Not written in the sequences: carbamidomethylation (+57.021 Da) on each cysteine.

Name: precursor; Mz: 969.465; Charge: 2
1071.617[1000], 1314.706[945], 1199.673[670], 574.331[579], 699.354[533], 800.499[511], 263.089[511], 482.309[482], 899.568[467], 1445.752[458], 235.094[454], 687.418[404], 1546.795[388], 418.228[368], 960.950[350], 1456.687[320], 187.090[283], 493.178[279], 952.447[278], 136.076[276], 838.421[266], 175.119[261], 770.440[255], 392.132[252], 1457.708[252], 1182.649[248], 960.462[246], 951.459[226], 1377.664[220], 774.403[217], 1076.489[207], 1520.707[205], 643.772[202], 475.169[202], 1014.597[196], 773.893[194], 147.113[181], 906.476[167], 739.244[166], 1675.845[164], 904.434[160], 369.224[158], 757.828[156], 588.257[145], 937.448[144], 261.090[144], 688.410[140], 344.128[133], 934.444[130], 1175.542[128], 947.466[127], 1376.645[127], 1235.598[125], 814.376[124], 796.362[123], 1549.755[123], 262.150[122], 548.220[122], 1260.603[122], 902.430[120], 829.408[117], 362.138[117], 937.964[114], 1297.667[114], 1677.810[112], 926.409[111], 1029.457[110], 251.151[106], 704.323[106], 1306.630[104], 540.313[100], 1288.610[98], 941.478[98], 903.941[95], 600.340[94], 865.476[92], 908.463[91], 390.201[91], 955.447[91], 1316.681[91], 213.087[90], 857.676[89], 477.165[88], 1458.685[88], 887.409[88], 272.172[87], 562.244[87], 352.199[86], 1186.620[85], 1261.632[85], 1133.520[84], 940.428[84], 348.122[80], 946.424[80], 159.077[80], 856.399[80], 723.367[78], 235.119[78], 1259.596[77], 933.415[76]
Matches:
1. MMETMDQGDVIIRPSSK, firm
Mods: none; Molecular formula: C79H136N22O28S3; Theoretical neutral mass: 1936.9057 Da; Backbone bonds with an ion: 14 of 16; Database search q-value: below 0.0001; Protein: Transcription elongation factor SPT6 (SUPT6H, Q7KZ85); Position in protein: 1346-1362; Species: Homo sapiens; Neutral mass: 1936.915 Da
Peak annotations: 147.113 [y1 +K]; 418.228 [y4 +PSS]; 574.331 [y5 +R]; 687.418 [y6 +I]; 800.499 [y7 +I]; 899.568 [y8 +V]; 1014.597 [y9 +D]; 1071.617 [y10 +G]; 1199.673 [y11 +Q]; 600.340 [y11++]; 1314.706 [y12 +D]; 1445.752 [y13 +M]; 723.367 [y13++]; 1546.795 [y14 +T]; 773.893 [y14++]; 1675.845 [y15 +E]; 838.421 [y15++]; 903.941 [y16++ +M]; 263.089 [b2 +MM]; 392.132 [b3 +E]; 493.178 [b4 +T]; 739.244 [b6 +MD]; 1520.707 [b13]; 1182.649 [y11-NH3]; 1297.667 [y12-NH3]; 829.408 [y15-H2O++]; 475.169 [b4-H2O]; 887.409 [b16-H2O++]; 235.094 [a2]; 960.462 [precursor-H2O++]; 960.950 [precursor-NH3++]; 261.090 [int(ME)]; 344.128 [int(MET-H2O)]; 348.122 [int(TMD)]; 362.138 [int(MET)]; 477.165 [int(ETMD)]

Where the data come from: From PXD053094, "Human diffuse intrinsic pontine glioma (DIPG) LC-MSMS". Origin (species): Homo sapiens. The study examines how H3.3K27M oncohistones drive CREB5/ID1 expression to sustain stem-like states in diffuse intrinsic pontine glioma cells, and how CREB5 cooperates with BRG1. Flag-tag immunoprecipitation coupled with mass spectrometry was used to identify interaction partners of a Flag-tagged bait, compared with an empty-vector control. Recorded for this sample: material: anti-Flag immunoprecipitate from whole-cell lysate; extract: Flag affinity pull-down, SDS-PAGE gel bands. Proteins were subjected to digestion with trypsin. Measured on Q Exactive HF (HCD).